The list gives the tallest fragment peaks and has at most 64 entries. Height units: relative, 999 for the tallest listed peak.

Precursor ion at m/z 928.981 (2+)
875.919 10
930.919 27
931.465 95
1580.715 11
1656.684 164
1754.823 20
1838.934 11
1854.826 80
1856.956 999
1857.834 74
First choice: unknown
Measured neutral mass: 1855.947 Da

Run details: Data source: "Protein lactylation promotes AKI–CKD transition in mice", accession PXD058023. Sample species: Mus musculus. Sample conditions: material: kidney. Digestion: trypsin. Instrument for these spectra: timsTOF Pro. Peaks come from MaxQuant's processed lists, in which most multiply charged fragments are given as 1+.